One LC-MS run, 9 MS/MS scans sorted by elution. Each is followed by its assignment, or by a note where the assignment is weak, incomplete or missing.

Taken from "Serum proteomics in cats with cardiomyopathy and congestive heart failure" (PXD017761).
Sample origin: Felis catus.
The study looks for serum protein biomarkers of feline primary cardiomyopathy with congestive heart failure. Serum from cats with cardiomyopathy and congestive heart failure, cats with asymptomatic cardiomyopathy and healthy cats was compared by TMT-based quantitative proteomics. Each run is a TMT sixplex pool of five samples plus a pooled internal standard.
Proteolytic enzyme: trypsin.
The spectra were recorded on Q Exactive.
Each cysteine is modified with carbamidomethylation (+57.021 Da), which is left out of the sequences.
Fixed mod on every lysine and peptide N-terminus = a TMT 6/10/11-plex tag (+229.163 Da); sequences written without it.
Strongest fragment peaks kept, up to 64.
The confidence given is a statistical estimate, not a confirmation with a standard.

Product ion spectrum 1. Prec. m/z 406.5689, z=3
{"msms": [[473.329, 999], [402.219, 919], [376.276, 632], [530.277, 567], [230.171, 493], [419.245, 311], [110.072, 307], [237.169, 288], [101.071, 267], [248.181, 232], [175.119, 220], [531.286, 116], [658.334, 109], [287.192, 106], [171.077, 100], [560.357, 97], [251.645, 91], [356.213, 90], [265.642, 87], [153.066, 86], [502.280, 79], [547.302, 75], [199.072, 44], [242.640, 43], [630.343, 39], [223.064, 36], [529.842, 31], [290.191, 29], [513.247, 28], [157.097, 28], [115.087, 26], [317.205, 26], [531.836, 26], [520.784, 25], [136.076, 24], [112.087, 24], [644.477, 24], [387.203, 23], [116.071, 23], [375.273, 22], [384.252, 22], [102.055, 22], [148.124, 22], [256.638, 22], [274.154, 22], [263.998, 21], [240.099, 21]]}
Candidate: GN[+0.9840]QQSPK (0.99)
Peaks accounted for:
376.28 y1 +K
473.33 y2 +P
237.17 y2²⁺
560.36 y3 +S
287.19 b1 +G
402.22 b2 +N[+0.9840]
530.28 b3 +Q
658.33 b4 +Q
513.25 b3-NH3
502.28 a3
630.34 a4
101.07 immonium Q
230.17 cleaved tag

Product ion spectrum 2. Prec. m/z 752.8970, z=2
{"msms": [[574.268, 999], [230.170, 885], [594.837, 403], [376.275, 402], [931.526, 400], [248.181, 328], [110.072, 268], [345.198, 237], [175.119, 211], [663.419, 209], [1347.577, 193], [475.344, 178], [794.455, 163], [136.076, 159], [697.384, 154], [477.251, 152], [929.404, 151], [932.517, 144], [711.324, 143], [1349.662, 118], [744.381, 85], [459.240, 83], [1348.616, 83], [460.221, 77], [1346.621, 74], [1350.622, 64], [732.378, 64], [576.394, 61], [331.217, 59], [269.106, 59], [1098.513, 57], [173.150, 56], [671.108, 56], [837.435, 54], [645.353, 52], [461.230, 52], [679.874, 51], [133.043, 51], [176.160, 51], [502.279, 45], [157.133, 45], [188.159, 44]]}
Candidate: DNN[+0.9840]HMSTVK (0.95); else DN[+0.9840]NHMSTVK (0.05)
Peaks accounted for for the first candidate:
376.28 y1 +K
475.34 y2 +V
576.39 y3 +T
663.42 y4 +S
794.46 y5 +M
931.53 y6 +H
345.20 b1 +D
459.24 b2 +N
574.27 b3 +N[+0.9840]
711.32 b4 +H
929.40 b6 +MS
744.38 precursor-NH3²⁺
269.11 HM internal
110.07 immonium H
230.17 cleaved tag

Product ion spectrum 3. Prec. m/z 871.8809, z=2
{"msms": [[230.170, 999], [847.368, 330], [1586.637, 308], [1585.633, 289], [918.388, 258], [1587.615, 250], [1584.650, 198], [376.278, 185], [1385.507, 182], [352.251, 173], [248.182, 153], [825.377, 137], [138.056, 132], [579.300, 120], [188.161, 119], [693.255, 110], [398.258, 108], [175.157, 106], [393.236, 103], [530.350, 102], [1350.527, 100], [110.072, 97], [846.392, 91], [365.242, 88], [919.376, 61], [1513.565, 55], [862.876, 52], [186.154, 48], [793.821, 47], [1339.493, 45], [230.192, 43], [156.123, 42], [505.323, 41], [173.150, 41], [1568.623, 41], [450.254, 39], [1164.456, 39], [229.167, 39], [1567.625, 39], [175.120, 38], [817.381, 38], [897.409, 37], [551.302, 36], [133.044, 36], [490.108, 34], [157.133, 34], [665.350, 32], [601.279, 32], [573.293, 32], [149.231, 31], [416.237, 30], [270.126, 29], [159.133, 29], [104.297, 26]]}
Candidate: YGEMADCCEK plus a sodium ion in place of a proton (+21.982 Da), site not determined (0.90)
Peaks accounted for:
376.28 y1 +K
505.32 y2 +E
665.35 y3 +C
825.38 y4 +C
1164.46 y7 +MAD[+21.9819]
1350.53 y9 +GE
393.24 b1 +Y
450.25 b2 +G
579.30 b3 +E
918.39 b6 +MAD[+21.9819]
365.24 a1
551.30 a3
862.88 precursor-H2O²⁺
133.04 immonium C(cam)
230.17 cleaved tag

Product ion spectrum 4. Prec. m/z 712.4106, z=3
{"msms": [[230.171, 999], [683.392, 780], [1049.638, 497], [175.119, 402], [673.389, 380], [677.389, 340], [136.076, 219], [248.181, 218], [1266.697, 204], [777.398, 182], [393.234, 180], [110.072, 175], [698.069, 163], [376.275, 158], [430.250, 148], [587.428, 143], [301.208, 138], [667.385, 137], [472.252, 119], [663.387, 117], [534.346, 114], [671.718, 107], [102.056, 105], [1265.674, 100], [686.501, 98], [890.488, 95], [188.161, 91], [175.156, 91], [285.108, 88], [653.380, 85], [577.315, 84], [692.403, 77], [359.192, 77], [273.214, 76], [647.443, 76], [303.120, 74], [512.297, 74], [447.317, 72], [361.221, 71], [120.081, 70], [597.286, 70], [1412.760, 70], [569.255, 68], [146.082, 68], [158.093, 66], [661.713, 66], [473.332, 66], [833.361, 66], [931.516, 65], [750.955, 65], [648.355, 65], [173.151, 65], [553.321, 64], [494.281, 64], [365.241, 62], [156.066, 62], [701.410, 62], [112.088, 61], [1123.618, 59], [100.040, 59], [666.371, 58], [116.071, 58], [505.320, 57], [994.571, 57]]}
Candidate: APPTFKVSLMDQSVR at M+1 (0.45)
Peaks accounted for:
175.12 y1 +R
361.22 y3 +SV
301.21 b1 +A
158.09 y1-NH3
472.25 y4-NH3
273.21 a1
112.09 immonium R-NH3
120.08 immonium F
230.17 cleaved tag

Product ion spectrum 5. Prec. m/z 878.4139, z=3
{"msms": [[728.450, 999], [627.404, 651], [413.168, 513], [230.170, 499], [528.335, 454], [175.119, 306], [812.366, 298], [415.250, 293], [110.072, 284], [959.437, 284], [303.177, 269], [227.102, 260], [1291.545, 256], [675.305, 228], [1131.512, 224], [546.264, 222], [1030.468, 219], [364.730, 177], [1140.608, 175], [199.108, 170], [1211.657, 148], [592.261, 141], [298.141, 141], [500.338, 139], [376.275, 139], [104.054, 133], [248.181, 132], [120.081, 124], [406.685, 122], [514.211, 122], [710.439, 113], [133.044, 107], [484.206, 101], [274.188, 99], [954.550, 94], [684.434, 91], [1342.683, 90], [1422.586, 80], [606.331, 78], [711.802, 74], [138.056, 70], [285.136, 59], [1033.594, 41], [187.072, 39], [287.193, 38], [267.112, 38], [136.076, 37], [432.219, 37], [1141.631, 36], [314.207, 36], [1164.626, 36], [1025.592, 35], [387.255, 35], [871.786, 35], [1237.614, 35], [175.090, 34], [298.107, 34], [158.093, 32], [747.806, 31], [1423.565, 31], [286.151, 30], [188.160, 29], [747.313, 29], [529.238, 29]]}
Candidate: GQLVTPEADAMCTAFHENEQR (0.99)
Peaks accounted for:
175.12 y1 +R
303.18 y2 +Q
432.22 y3 +E
546.26 y4 +N
675.31 y5 +E
812.37 y6 +H
406.69 y6²⁺
959.44 y7 +F
1030.47 y8 +A
1131.51 y9 +T
1291.55 y10 +C
1422.59 y11 +M
711.80 y11²⁺
747.31 y12²⁺ +A
287.19 b1 +G
415.25 b2 +Q
528.34 b3 +L
627.40 b4 +V
728.45 b5 +T
954.55 b7 +PE
1025.59 b8 +A
1140.61 b9 +D
1211.66 b10 +A
1342.68 b11 +M
158.09 y1-NH3
286.15 y2-NH3
529.24 y4-NH3
710.44 b5-H2O
387.26 a2
500.34 a3
187.07 AD internal
199.11 TP internal
227.10 PE internal
285.14 FH internal
298.14 PEA internal
314.21 LVT internal
413.17 PEAD internal
484.21 PEADA internal
104.05 immonium M
110.07 immonium H
120.08 immonium F
133.04 immonium C(cam)
230.17 cleaved tag

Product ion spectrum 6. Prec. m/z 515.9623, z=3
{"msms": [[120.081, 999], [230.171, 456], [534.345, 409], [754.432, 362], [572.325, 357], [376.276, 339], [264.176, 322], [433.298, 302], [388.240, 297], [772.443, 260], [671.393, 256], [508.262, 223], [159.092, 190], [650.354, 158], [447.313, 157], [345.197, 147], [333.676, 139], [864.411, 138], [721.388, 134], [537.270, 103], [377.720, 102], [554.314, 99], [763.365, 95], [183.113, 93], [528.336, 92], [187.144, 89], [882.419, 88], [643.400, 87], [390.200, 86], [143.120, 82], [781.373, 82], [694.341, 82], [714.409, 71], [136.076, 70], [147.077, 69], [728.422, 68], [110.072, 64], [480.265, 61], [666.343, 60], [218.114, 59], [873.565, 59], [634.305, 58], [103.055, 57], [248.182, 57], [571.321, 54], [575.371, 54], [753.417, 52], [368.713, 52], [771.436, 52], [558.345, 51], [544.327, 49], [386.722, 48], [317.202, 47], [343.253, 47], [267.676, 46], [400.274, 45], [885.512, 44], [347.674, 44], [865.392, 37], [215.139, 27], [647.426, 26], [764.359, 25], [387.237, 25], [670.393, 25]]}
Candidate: CFLAFTQAK at M+2 (0.99)
Peaks accounted for:
376.28 y1 +K
447.31 y2 +A
575.37 y3 +Q
390.20 b1 +C
537.27 b2 +F
650.35 b3 +L
721.39 b4 +A
558.35 y3-NH3
772.44 precursor²⁺
120.08 immonium F
230.17 cleaved tag

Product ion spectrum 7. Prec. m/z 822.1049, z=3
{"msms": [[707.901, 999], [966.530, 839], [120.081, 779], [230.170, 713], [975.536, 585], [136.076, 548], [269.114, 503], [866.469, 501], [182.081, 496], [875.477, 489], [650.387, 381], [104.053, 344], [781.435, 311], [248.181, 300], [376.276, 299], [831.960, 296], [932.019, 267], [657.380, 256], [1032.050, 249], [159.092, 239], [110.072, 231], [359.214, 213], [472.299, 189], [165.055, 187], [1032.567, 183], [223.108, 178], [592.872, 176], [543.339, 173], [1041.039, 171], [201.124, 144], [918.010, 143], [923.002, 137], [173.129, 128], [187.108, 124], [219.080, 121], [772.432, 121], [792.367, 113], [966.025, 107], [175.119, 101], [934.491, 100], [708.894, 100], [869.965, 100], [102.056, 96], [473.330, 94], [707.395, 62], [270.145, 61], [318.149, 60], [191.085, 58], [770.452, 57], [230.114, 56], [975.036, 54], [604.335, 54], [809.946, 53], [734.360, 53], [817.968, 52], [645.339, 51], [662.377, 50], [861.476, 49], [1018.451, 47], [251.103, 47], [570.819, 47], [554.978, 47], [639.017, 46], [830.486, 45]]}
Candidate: ELANLGKDDFTSLSM[+15.9949]VSY (0.90)
Peaks accounted for:
182.08 y1 +Y
269.11 y2 +S
359.21 b1 +E
472.30 b2 +L
543.34 b3 +A
657.38 b4 +N
770.45 b5 +L
592.87 b7²⁺ +GK
650.39 b8²⁺ +D
707.90 b9²⁺ +D
781.44 b10²⁺ +F
831.96 b11²⁺ +T
875.48 b12²⁺ +S
932.02 b13²⁺ +L
975.54 b14²⁺ +S
251.10 y2-H2O
772.43 b10-H2O²⁺
866.47 b12-H2O²⁺
923.00 b13-H2O²⁺
966.53 b14-H2O²⁺
173.13 SL-CO internal
187.11 VS internal
201.12 SL internal
645.34 GKDD internal
102.06 immonium E
104.05 immonium M
120.08 immonium F
136.08 immonium Y
230.17 cleaved tag

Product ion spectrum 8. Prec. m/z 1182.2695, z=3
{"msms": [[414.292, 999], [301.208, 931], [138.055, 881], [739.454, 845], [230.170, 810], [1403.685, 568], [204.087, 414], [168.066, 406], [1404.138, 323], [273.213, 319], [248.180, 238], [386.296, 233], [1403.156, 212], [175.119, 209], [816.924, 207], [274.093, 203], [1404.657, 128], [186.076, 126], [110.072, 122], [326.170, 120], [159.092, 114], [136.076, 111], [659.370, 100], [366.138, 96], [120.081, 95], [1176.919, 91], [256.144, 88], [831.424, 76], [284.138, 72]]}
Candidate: AIPLDPWSQMEGIEDWEKESELQQAR at M+1 (0.90)
Peaks accounted for:
175.12 y1 +R
831.42 y7
659.37 y9²⁺ +KE
816.92 y11²⁺ +WE
1403.16 y21²⁺
301.21 b1 +A
414.29 b2 +I
739.45 b5 +PLD
273.21 a1
386.30 a2
256.14 PW-CO internal
284.14 PW internal
326.17 PLD internal
159.09 immonium W
230.17 cleaved tag

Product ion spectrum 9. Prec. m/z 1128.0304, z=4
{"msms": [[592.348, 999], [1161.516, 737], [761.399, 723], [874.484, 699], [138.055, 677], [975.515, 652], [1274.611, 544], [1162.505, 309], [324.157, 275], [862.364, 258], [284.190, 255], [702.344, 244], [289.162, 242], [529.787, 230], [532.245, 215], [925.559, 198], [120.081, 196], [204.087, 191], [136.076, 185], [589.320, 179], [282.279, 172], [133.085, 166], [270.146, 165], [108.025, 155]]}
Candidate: EMVTALTTCCTLSEEFACVDNLMDLVLGELCGINENR at M+2 (0.55)
Peaks accounted for:
289.16 y2 +NR
532.25 y4 +NE
702.34 y6 +GI
862.36 y7 +C
1161.52 y10 +GEL
1274.61 y11 +L
589.32 b3 +EMV
761.40 b5 +TA
874.48 b6 +L
975.52 b7 +T
120.08 immonium F